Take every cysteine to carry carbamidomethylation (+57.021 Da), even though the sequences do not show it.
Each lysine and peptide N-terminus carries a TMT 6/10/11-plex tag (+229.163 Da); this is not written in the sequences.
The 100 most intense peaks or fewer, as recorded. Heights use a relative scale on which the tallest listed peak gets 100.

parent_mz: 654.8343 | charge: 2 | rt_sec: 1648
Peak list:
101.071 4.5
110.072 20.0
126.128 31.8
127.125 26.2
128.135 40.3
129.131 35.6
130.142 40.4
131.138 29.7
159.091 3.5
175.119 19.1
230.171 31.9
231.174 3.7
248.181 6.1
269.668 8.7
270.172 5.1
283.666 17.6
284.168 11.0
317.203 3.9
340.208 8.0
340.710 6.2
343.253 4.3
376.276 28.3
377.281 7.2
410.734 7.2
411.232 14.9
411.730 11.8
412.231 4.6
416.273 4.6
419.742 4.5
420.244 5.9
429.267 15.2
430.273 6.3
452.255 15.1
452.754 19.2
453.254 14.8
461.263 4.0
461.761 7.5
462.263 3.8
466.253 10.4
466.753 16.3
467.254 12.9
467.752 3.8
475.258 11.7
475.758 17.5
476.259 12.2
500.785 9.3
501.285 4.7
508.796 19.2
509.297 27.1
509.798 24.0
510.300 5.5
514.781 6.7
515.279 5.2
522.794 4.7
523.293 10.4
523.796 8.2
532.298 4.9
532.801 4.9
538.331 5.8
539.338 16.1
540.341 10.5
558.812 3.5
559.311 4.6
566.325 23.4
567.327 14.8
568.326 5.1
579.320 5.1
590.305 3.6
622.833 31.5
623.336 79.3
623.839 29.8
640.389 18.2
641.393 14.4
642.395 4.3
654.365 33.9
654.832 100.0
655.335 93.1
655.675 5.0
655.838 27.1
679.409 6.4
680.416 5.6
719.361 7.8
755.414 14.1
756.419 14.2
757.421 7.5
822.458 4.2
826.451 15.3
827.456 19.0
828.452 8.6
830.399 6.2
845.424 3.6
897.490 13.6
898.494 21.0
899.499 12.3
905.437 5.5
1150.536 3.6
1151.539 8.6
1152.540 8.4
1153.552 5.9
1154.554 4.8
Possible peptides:
#1 ICSEWQTR 90%
Modifications: only the fixed ones; Calculated monoisotopic mass: 1307.6495 Da; Mass error: +3.5 ppm; Bond coverage: 4 of 7; Source protein: Thrombospondin type-1 domain-containing protein 4 (Thsd4, A0A8I6AN95); Location: 734-741; Protein's organism: Rattus norvegicus
Fragment annotation: 101.07 (Imm-Q) | 126.13 (reporter) | 127.13 (reporter) | 128.14 (reporter) | 129.13 (reporter) | 130.14 (reporter) | 131.14 (reporter) | 159.09 (Imm-W) | 175.12 (y(1)) | 230.17 (tag ion) | 231.17 (tag ion 13C) | 343.25 (b(1)) | 590.31 (y(4)) | 654.83 (precursor²⁺) | 655.34 (precursor²⁺ 13C) | 655.84 (precursor²⁺ 13C2) | 719.36 (b(4)) | 905.44 (b(5))

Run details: Sample from Rattus norvegicus. Sample details: material: adenohypophysis; multiplexed conditions: negative control and GnRH (gonadorelin) treated. Peptides were generated by digestion with trypsin. Instrument and fragmentation method: Q Exactive HF, HCD.